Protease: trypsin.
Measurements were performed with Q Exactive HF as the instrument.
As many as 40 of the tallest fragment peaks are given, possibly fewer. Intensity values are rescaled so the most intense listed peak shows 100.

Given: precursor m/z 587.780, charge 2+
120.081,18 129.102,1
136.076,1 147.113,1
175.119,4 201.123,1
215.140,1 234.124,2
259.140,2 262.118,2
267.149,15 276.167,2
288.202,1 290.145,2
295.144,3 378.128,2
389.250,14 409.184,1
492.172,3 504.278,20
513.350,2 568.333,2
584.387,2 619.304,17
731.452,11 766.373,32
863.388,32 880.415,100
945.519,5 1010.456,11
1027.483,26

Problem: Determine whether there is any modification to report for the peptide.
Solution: None to report.

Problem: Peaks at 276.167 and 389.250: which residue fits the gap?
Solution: A gap of 113.083 fits leucine or isoleucine (L/I), residue mass 113.084.

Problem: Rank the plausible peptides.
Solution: FFNFDDITR - 99%

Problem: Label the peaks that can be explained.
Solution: y1+ +R (175.119) | y2+ +T (276.167) | y3+ +I (389.250) | y4+ +D (504.278) | y5+ +D (619.304) | y6+ +F (766.373) | y7+ +N (880.415) | y8+ +F (1027.483) | b2+ +FF (295.144) | b3+ +N (409.184) | y2-NH3+ (259.140) | y7-NH3+ (863.388) | y8-NH3+ (1010.456) | a2+ (267.149) | int(IT) (215.140) | int(FN-CO) (234.124) | int(FN) (262.118) | int(FDD) (378.128) | int(NFDD) (492.172) | F immonium (120.081)

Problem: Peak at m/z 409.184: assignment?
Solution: m/z 409.184 is assigned as b3+, that is, the first 3 residues (FFN), charge 1+.